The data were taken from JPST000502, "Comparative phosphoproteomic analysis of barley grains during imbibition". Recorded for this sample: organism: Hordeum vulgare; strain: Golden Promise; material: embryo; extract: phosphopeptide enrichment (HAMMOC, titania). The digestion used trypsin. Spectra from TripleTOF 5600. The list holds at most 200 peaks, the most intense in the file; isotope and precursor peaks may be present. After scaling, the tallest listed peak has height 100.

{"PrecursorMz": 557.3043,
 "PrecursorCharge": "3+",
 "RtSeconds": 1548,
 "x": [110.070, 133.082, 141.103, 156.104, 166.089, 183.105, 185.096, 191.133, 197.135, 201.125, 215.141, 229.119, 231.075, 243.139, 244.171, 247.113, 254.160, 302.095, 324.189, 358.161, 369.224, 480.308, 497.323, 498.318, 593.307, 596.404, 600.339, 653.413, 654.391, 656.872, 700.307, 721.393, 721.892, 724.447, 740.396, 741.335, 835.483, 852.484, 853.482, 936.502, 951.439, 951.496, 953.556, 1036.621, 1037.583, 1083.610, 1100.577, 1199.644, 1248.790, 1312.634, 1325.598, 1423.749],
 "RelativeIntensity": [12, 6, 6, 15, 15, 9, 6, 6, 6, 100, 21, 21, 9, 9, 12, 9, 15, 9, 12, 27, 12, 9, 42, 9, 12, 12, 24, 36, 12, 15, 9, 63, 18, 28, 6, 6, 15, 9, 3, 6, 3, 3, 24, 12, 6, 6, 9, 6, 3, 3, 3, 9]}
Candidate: DIELVM(ox)TQAGVPRPK (firm)
Mods: oxidation on M6
Molecular formula: C72H124N20O23S
Cleavages seen: 8 of 14
Residues the ladder does not order: D1-I2, T7-Q8, G10-V11, P12-K15
Peaks accounted for: 201.13 -> a2; 721.39 -> y13^2; 497.32 -> y4; 653.41 -> y6; 724.45 -> y7; 358.16 -> b3; 600.34 -> y11^2; 953.56 -> y9; 229.12 -> b2; 721.89 -> y13^2 iso1; 656.87 -> y12^2; 254.16 -> internal PR; 835.48 -> y8-NH3; 1100.58 -> y10; 247.11 -> internal VM(ox); 1423.75 -> y13-H2O; 1199.64 -> y11